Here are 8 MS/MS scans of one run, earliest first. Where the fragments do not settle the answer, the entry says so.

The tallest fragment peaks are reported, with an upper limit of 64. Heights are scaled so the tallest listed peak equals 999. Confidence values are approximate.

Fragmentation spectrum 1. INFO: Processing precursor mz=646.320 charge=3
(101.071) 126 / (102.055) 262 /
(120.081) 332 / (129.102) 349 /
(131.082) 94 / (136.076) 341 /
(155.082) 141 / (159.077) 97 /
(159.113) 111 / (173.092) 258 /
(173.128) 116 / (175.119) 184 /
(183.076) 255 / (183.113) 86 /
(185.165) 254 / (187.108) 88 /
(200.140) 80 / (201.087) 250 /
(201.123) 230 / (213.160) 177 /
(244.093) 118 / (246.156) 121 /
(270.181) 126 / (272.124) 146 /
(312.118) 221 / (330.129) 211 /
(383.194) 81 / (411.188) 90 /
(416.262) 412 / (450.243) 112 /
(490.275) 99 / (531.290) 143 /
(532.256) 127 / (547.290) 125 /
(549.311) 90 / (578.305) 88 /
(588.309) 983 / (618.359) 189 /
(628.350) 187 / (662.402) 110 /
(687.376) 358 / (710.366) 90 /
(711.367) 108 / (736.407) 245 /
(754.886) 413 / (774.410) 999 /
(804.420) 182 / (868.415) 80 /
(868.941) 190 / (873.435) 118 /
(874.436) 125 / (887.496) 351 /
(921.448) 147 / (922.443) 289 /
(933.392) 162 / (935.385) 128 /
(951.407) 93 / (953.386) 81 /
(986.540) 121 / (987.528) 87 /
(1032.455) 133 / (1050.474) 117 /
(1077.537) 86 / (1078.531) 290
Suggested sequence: EAEVSEVGQVLSVGDGIAR + a sodium ion in place of a proton (+21.982 Da) (site open), probability 90%
Identified fragments:
(101.071) 126 imm(Q) / (102.055) 262 a1+ /
(120.081) 332 ? / (129.102) 349 ? /
(131.082) 94 ? / (136.076) 341 ? /
(155.082) 141 ? / (159.077) 97 ? /
(159.113) 111 internal VS-CO / (173.092) 258 a2+ /
(173.128) 116 internal LS-CO / (175.119) 184 y1+ /
(183.076) 255 b2-H2O+ / (183.113) 86 internal LS-H2O /
(185.165) 254 internal VL-CO / (187.108) 88 internal VS /
(200.140) 80 ? / (201.087) 250 b2+ /
(201.123) 230 internal LS / (213.160) 177 internal VL /
(244.093) 118 ? / (246.156) 121 y2+ /
(270.181) 126 ? / (272.124) 146 internal VGD /
(312.118) 221 b3-H2O+ / (330.129) 211 b3+ /
(383.194) 81 ? / (411.188) 90 b4-H2O+ /
(416.262) 412 y4+ / (450.243) 112 ? /
(490.275) 99 ? / (531.290) 143 y5+ /
(532.256) 127 ? / (547.290) 125 ? /
(549.311) 90 ? / (578.305) 88 ? /
(588.309) 983 y6+ / (618.359) 189 ? /
(628.350) 187 ? / (662.402) 110 ? /
(687.376) 358 y7+ / (710.366) 90 ? /
(711.367) 108 y14++ / (736.407) 245 ? /
(754.886) 413 y15++ / (774.410) 999 y8+ /
(804.420) 182 y16++ / (868.415) 80 ? /
(868.941) 190 y17++ / (873.435) 118 ? /
(874.436) 125 ? / (887.496) 351 y9+ /
(921.448) 147 ? / (922.443) 289 ? /
(933.392) 162 b9-H2O+ / (935.385) 128 ? /
(951.407) 93 b9+ / (953.386) 81 ? /
(986.540) 121 ? / (987.528) 87 ? /
(1032.455) 133 b10-H2O+ / (1050.474) 117 b10+ /
(1077.537) 86 ? / (1078.531) 290 ?

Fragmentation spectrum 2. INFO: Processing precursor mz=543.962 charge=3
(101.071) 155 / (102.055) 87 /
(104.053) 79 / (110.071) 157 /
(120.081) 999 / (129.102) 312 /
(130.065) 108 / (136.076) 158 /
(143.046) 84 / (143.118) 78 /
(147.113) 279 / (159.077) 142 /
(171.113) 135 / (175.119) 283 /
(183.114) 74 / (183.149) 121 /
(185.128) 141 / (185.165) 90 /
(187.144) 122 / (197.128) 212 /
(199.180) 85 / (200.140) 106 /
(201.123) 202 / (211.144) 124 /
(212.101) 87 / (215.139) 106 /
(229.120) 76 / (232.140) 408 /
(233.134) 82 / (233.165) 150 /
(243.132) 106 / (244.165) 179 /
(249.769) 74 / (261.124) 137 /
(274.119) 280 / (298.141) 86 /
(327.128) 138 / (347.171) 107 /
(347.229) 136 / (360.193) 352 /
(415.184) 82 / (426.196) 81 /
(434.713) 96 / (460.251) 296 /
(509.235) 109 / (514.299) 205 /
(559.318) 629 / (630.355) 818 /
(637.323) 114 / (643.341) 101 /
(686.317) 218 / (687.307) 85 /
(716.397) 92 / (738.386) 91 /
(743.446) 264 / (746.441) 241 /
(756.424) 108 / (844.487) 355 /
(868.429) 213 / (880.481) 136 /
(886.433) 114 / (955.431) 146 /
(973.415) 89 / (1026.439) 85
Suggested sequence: M[Oxidation]IVPNDVTIAVIDGR as its M+1 isotope, probability 99%
Identified fragments:
(101.071) 155 ? / (102.055) 87 ? /
(104.053) 79 imm(M) / (110.071) 157 ? /
(120.081) 999 ? / (129.102) 312 ? /
(130.065) 108 ? / (136.076) 158 ? /
(143.046) 84 ? / (143.118) 78 ? /
(147.113) 279 ? / (159.077) 142 ? /
(171.113) 135 ? / (175.119) 283 y1+ /
(183.114) 74 ? / (183.149) 121 ? /
(185.128) 141 ? / (185.165) 90 ? /
(187.144) 122 ? / (197.128) 212 b2-CH4SO+ /
(199.180) 85 ? / (200.140) 106 ? /
(201.123) 202 ? / (211.144) 124 ? /
(212.101) 87 ? / (215.139) 106 ? /
(229.120) 76 ? / (232.140) 408 y2+ /
(233.134) 82 a2+ / (233.165) 150 ? /
(243.132) 106 ? / (244.165) 179 ? /
(249.769) 74 ? / (261.124) 137 b2+ /
(274.119) 280 ? / (298.141) 86 ? /
(327.128) 138 internal PND / (347.171) 107 y3+ /
(347.229) 136 ? / (360.193) 352 b3+ /
(415.184) 82 ? / (426.196) 81 internal VPND /
(434.713) 96 ? / (460.251) 296 y4+ /
(509.235) 109 ? / (514.299) 205 ? /
(559.318) 629 y5+ / (630.355) 818 y6+ /
(637.323) 114 ? / (643.341) 101 ? /
(686.317) 218 b6+ / (687.307) 85 ? /
(716.397) 92 ? / (738.386) 91 ? /
(743.446) 264 y7+ / (746.441) 241 ? /
(756.424) 108 ? / (844.487) 355 y8+ /
(868.429) 213 b8-H2O+ / (880.481) 136 ? /
(886.433) 114 b8+ / (955.431) 146 ? /
(973.415) 89 ? / (1026.439) 85 ?

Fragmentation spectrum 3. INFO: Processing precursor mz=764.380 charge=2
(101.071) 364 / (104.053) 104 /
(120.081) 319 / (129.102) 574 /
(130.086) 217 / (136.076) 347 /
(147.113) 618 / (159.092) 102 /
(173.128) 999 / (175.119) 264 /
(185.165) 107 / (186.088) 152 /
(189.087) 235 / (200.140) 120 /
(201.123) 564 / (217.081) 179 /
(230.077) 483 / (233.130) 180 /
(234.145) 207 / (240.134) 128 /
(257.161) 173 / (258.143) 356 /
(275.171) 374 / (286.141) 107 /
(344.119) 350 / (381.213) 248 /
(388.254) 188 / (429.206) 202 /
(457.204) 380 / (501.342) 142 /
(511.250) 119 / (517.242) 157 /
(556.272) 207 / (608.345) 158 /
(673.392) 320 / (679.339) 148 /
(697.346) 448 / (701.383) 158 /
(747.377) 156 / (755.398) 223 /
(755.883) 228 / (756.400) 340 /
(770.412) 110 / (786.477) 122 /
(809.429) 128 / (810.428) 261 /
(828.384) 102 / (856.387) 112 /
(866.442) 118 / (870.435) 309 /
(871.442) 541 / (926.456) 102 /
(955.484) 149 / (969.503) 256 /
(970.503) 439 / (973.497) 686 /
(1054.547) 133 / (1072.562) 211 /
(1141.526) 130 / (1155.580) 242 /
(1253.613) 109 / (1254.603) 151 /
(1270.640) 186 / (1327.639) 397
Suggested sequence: SLGDGQVDFGAVFSK as its M+1 isotope, probability 98%
Identified fragments:
(101.071) 364 imm(Q) / (104.053) 104 ? /
(120.081) 319 imm(F) / (129.102) 574 y1-H2O+ /
(130.086) 217 y1-NH3+ / (136.076) 347 ? /
(147.113) 618 y1+ / (159.092) 102 ? /
(173.128) 999 a2+ / (175.119) 264 ? /
(185.165) 107 ? / (186.088) 152 ? /
(189.087) 235 ? / (200.140) 120 ? /
(201.123) 564 b2+ / (217.081) 179 ? /
(230.077) 483 internal GDG / (233.130) 180 ? /
(234.145) 207 y2+ / (240.134) 128 b3-H2O+ /
(257.161) 173 ? / (258.143) 356 b3+ /
(275.171) 374 ? / (286.141) 107 internal LGD /
(344.119) 350 ? / (381.213) 248 y3+ /
(388.254) 188 ? / (429.206) 202 ? /
(457.204) 380 ? / (501.342) 142 ? /
(511.250) 119 ? / (517.242) 157 ? /
(556.272) 207 ? / (608.345) 158 y6+ /
(673.392) 320 ? / (679.339) 148 ? /
(697.346) 448 ? / (701.383) 158 ? /
(747.377) 156 ? / (755.398) 223 ? /
(755.883) 228 ? / (756.400) 340 ? /
(770.412) 110 ? / (786.477) 122 ? /
(809.429) 128 ? / (810.428) 261 ? /
(828.384) 102 ? / (856.387) 112 ? /
(866.442) 118 ? / (870.435) 309 y8+ /
(871.442) 541 y8+ 13C / (926.456) 102 ? /
(955.484) 149 ? / (969.503) 256 y9+ /
(970.503) 439 y9+ 13C / (973.497) 686 ? /
(1054.547) 133 ? / (1072.562) 211 ? /
(1141.526) 130 ? / (1155.580) 242 ? /
(1253.613) 109 ? / (1254.603) 151 ? /
(1270.640) 186 ? / (1327.639) 397 ?

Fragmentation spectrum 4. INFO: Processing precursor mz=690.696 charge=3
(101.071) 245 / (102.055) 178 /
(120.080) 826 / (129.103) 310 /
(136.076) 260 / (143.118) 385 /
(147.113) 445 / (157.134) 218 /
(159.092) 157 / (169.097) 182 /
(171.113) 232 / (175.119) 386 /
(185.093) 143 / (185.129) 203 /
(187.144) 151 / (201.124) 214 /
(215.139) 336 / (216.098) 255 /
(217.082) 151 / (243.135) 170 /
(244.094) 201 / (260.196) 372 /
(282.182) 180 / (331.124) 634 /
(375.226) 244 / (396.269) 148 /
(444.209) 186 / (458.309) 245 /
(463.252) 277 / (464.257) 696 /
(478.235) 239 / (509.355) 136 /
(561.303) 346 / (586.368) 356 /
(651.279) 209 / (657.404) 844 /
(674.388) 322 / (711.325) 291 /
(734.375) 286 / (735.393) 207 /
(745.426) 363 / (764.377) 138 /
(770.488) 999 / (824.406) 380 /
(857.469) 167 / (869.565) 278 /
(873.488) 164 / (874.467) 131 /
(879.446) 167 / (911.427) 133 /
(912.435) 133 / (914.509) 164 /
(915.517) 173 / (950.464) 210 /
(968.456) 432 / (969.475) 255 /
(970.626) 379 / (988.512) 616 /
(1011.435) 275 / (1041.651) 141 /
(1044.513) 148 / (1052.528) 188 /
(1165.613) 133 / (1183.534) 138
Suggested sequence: GGAVHMSAISGIDQALWDIK as its M+1 isotope, probability 90%
Identified fragments:
(101.071) 245 imm(Q) / (102.055) 178 ? /
(120.080) 826 ? / (129.103) 310 y1-H2O+ /
(136.076) 260 ? / (143.118) 385 ? /
(147.113) 445 y1+ / (157.134) 218 ? /
(159.092) 157 imm(W) / (169.097) 182 ? /
(171.113) 232 ? / (175.119) 386 ? /
(185.093) 143 ? / (185.129) 203 ? /
(187.144) 151 ? / (201.124) 214 ? /
(215.139) 336 ? / (216.098) 255 ? /
(217.082) 151 ? / (243.135) 170 ? /
(244.094) 201 ? / (260.196) 372 y2+ /
(282.182) 180 ? / (331.124) 634 ? /
(375.226) 244 y3+ / (396.269) 148 ? /
(444.209) 186 ? / (458.309) 245 ? /
(463.252) 277 ? / (464.257) 696 ? /
(478.235) 239 ? / (509.355) 136 ? /
(561.303) 346 y4+ / (586.368) 356 ? /
(651.279) 209 ? / (657.404) 844 ? /
(674.388) 322 y5+ / (711.325) 291 b8+ /
(734.375) 286 ? / (735.393) 207 ? /
(745.426) 363 y6+ / (764.377) 138 ? /
(770.488) 999 ? / (824.406) 380 b9+ /
(857.469) 167 ? / (869.565) 278 ? /
(873.488) 164 y7+ / (874.467) 131 ? /
(879.446) 167 ? / (911.427) 133 b10+ /
(912.435) 133 b10+ 13C / (914.509) 164 ? /
(915.517) 173 ? / (950.464) 210 b11-H2O+ /
(968.456) 432 b11+ / (969.475) 255 ? /
(970.626) 379 ? / (988.512) 616 y8+ /
(1011.435) 275 ? / (1041.651) 141 ? /
(1044.513) 148 ? / (1052.528) 188 ? /
(1165.613) 133 ? / (1183.534) 138 ?

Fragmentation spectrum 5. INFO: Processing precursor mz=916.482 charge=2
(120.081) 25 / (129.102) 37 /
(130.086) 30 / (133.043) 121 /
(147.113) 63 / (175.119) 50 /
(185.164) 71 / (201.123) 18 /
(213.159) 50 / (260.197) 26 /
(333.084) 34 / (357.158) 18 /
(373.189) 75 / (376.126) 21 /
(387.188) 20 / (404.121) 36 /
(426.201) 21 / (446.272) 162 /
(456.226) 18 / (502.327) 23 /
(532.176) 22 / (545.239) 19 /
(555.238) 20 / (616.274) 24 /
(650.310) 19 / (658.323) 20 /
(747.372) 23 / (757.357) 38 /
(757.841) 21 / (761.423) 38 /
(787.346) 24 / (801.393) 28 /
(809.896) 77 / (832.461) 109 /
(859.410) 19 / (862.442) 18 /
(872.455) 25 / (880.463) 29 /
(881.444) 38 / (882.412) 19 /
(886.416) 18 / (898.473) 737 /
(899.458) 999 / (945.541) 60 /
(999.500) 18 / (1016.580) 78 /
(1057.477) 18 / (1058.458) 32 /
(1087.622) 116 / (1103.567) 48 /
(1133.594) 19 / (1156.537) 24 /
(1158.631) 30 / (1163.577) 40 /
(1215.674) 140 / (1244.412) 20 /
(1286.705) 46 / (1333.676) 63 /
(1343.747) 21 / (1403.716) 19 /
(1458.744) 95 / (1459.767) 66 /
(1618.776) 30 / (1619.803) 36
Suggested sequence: LVC[Carbamidomethyl]N[Deamidated]GAGAAAIAC[Carbamidomethyl]VELIK as its M+1 isotope, probability 90%
Identified fragments:
(120.081) 25 ? / (129.102) 37 y1-H2O+ /
(130.086) 30 y1-NH3+ / (133.043) 121 imm(C(cam)) /
(147.113) 63 y1+ / (175.119) 50 ? /
(185.164) 71 a2+ / (201.123) 18 ? /
(213.159) 50 b2+ / (260.197) 26 y2+ /
(333.084) 34 internal C[Carbamidomethyl]N[Deamidated]G / (357.158) 18 ? /
(373.189) 75 b3+ / (376.126) 21 ? /
(387.188) 20 ? / (404.121) 36 internal C[Carbamidomethyl]N[Deamidated]GA /
(426.201) 21 ? / (446.272) 162 ? /
(456.226) 18 ? / (502.327) 23 y4+ /
(532.176) 22 ? / (545.239) 19 b5+ /
(555.238) 20 ? / (616.274) 24 b6+ /
(650.310) 19 ? / (658.323) 20 ? /
(747.372) 23 ? / (757.357) 38 ? /
(757.841) 21 ? / (761.423) 38 y6+ /
(787.346) 24 ? / (801.393) 28 y16-NH3++ /
(809.896) 77 y16++ / (832.461) 109 y7+ /
(859.410) 19 ? / (862.442) 18 ? /
(872.455) 25 ? / (880.463) 29 ? /
(881.444) 38 ? / (882.412) 19 ? /
(886.416) 18 b10+ / (898.473) 737 ? /
(899.458) 999 ? / (945.541) 60 y8+ /
(999.500) 18 b11+ / (1016.580) 78 y9+ /
(1057.477) 18 ? / (1058.458) 32 ? /
(1087.622) 116 y10+ / (1103.567) 48 ? /
(1133.594) 19 ? / (1156.537) 24 ? /
(1158.631) 30 ? / (1163.577) 40 ? /
(1215.674) 140 y12+ / (1244.412) 20 ? /
(1286.705) 46 y13+ / (1333.676) 63 ? /
(1343.747) 21 y14+ / (1403.716) 19 ? /
(1458.744) 95 y15+ / (1459.767) 66 ? /
(1618.776) 30 y16+ / (1619.803) 36 ?

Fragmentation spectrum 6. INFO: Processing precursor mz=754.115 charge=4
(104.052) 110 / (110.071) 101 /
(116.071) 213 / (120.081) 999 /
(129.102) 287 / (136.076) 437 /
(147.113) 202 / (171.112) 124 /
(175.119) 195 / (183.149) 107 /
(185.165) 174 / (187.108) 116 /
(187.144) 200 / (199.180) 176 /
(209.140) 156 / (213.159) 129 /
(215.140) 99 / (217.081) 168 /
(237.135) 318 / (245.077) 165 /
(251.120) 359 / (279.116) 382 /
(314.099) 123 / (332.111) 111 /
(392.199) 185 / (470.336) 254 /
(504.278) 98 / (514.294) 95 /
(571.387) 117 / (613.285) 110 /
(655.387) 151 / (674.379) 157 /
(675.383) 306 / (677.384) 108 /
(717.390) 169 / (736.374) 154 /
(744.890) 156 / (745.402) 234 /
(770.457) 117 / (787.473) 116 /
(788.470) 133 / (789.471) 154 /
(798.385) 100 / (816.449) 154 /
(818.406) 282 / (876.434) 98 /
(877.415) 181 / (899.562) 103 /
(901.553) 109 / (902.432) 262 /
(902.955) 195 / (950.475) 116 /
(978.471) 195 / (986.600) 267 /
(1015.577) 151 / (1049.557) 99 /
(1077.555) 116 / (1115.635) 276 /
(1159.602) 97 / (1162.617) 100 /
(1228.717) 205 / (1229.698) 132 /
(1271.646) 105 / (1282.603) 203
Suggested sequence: TLKDQPDLKAPTYDDANFTSFADYFK as its M+2 isotope, probability 55%; something else, probability 45%
Identified fragments:
(104.052) 110 ? / (110.071) 101 ? /
(116.071) 213 ? / (120.081) 999 imm(F) /
(129.102) 287 y1-H2O+ / (136.076) 437 imm(Y) /
(147.113) 202 y1+ / (171.112) 124 ? /
(175.119) 195 ? / (183.149) 107 ? /
(185.165) 174 ? / (187.108) 116 ? /
(187.144) 200 a2+ / (199.180) 176 ? /
(209.140) 156 ? / (213.159) 129 ? /
(215.140) 99 b2+ / (217.081) 168 ? /
(237.135) 318 ? / (245.077) 165 ? /
(251.120) 359 ? / (279.116) 382 ? /
(314.099) 123 ? / (332.111) 111 ? /
(392.199) 185 ? / (470.336) 254 ? /
(504.278) 98 ? / (514.294) 95 ? /
(571.387) 117 ? / (613.285) 110 ? /
(655.387) 151 ? / (674.379) 157 ? /
(675.383) 306 ? / (677.384) 108 ? /
(717.390) 169 ? / (736.374) 154 ? /
(744.890) 156 ? / (745.402) 234 ? /
(770.457) 117 ? / (787.473) 116 ? /
(788.470) 133 ? / (789.471) 154 ? /
(798.385) 100 b7+ / (816.449) 154 ? /
(818.406) 282 ? / (876.434) 98 ? /
(877.415) 181 y7+ / (899.562) 103 ? /
(901.553) 109 ? / (902.432) 262 ? /
(902.955) 195 ? / (950.475) 116 ? /
(978.471) 195 y8+ / (986.600) 267 ? /
(1015.577) 151 ? / (1049.557) 99 ? /
(1077.555) 116 ? / (1115.635) 276 ? /
(1159.602) 97 ? / (1162.617) 100 ? /
(1228.717) 205 ? / (1229.698) 132 ? /
(1271.646) 105 ? / (1282.603) 203 ?

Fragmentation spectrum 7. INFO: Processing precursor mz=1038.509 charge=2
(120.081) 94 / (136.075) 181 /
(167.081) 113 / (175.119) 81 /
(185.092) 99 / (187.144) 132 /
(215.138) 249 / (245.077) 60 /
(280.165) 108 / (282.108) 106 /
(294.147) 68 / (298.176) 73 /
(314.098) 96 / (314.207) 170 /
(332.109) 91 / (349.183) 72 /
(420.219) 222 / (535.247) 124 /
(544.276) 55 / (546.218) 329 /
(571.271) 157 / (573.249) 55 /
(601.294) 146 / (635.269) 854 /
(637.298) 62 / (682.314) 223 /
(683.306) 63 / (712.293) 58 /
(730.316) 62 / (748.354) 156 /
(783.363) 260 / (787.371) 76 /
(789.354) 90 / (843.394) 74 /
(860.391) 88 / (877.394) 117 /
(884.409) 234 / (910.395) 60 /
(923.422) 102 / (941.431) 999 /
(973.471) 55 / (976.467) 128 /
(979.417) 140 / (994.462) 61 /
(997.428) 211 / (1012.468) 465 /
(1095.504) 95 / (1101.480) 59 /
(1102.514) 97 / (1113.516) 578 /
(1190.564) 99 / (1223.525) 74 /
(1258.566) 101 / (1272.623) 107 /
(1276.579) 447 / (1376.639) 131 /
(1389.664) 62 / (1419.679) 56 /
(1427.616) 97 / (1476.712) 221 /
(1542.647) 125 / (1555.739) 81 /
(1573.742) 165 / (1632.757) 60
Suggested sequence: SVAENVGFGLELAGMPEAER, probability 80%; TVADNVGFGLELAGMPEAER, probability 10%
More than one peptide fits the precursor and some of the fragments.
Identified fragments for the first candidate:
(120.081) 94 imm(F) / (136.075) 181 ? /
(167.081) 113 ? / (175.119) 81 y1+ /
(185.092) 99 ? / (187.144) 132 ? /
(215.138) 249 ? / (245.077) 60 ? /
(280.165) 108 ? / (282.108) 106 ? /
(294.147) 68 ? / (298.176) 73 ? /
(314.098) 96 ? / (314.207) 170 ? /
(332.109) 91 ? / (349.183) 72 ? /
(420.219) 222 ? / (535.247) 124 ? /
(544.276) 55 ? / (546.218) 329 ? /
(571.271) 157 ? / (573.249) 55 ? /
(601.294) 146 y5+ / (635.269) 854 ? /
(637.298) 62 ? / (682.314) 223 ? /
(683.306) 63 ? / (712.293) 58 ? /
(730.316) 62 ? / (748.354) 156 ? /
(783.363) 260 ? / (787.371) 76 ? /
(789.354) 90 y7+ / (843.394) 74 b9-H2O+ /
(860.391) 88 y8+ / (877.394) 117 ? /
(884.409) 234 ? / (910.395) 60 ? /
(923.422) 102 ? / (941.431) 999 ? /
(973.471) 55 y9+ / (976.467) 128 ? /
(979.417) 140 ? / (994.462) 61 ? /
(997.428) 211 ? / (1012.468) 465 ? /
(1095.504) 95 ? / (1101.480) 59 ? /
(1102.514) 97 y10+ / (1113.516) 578 ? /
(1190.564) 99 ? / (1223.525) 74 ? /
(1258.566) 101 ? / (1272.623) 107 y12+ /
(1276.579) 447 ? / (1376.639) 131 ? /
(1389.664) 62 ? / (1419.679) 56 y13+ /
(1427.616) 97 ? / (1476.712) 221 y14+ /
(1542.647) 125 ? / (1555.739) 81 b16-NH3+ /
(1573.742) 165 ? / (1632.757) 60 ?

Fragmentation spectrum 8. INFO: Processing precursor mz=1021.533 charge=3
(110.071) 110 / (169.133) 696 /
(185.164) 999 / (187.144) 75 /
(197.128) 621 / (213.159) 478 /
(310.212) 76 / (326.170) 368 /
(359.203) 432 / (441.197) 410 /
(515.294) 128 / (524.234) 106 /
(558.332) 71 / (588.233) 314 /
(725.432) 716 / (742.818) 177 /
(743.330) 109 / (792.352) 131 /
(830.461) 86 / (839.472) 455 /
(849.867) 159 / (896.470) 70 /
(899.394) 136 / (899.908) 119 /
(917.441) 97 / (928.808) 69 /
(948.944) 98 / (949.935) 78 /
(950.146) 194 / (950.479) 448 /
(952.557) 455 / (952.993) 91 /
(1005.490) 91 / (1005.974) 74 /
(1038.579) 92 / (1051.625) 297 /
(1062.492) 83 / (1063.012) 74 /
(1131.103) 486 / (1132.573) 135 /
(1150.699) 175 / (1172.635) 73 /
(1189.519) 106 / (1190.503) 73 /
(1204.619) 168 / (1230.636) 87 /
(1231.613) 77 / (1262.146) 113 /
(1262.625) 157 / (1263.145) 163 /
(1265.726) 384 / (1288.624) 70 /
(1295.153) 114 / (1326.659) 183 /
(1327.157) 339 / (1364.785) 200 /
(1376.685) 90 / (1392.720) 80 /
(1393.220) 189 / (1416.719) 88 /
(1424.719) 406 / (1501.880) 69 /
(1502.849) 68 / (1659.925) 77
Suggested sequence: IVPVEDM[Oxidation]PFLEDGTHVDVVLNPLGVPSR as its M+2 isotope, probability 99%
Identified fragments:
(110.071) 110 imm(H) / (169.133) 696 internal VP-CO /
(185.164) 999 a2+ / (187.144) 75 ? /
(197.128) 621 internal VP / (213.159) 478 b2+ /
(310.212) 76 b3+ / (326.170) 368 internal PVE /
(359.203) 432 y3+ / (441.197) 410 internal PVED /
(515.294) 128 y5+ / (524.234) 106 ? /
(558.332) 71 ? / (588.233) 314 internal PVEDM[Oxidation] /
(725.432) 716 y7+ / (742.818) 177 ? /
(743.330) 109 ? / (792.352) 131 ? /
(830.461) 86 y16++ / (839.472) 455 y8+ /
(849.867) 159 ? / (896.470) 70 ? /
(899.394) 136 ? / (899.908) 119 ? /
(917.441) 97 ? / (928.808) 69 ? /
(948.944) 98 ? / (949.935) 78 ? /
(950.146) 194 y26+++ / (950.479) 448 y26+++ 13C /
(952.557) 455 y9+ / (952.993) 91 ? /
(1005.490) 91 b18++ / (1005.974) 74 ? /
(1038.579) 92 ? / (1051.625) 297 y10+ /
(1062.492) 83 ? / (1063.012) 74 ? /
(1131.103) 486 y21++ / (1132.573) 135 ? /
(1150.699) 175 y11+ / (1172.635) 73 ? /
(1189.519) 106 ? / (1190.503) 73 ? /
(1204.619) 168 y22++ / (1230.636) 87 ? /
(1231.613) 77 ? / (1262.146) 113 y23++ /
(1262.625) 157 ? / (1263.145) 163 ? /
(1265.726) 384 y12+ / (1288.624) 70 ? /
(1295.153) 114 ? / (1326.659) 183 y24++ /
(1327.157) 339 y24++ 13C / (1364.785) 200 y13+ /
(1376.685) 90 ? / (1392.720) 80 y26-CH4SO++ /
(1393.220) 189 y26-CH4SO++ 13C / (1416.719) 88 ? /
(1424.719) 406 y26++ / (1501.880) 69 ? /
(1502.849) 68 ? / (1659.925) 77 y16+

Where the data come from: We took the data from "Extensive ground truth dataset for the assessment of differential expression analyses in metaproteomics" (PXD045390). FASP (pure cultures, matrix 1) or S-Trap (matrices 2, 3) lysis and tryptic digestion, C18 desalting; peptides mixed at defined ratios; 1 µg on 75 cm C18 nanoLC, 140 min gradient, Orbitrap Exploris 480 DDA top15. Peptides were produced with trypsin as the protease. Peptides were fragmented with HCD and the spectra were recorded on Orbitrap Exploris 480.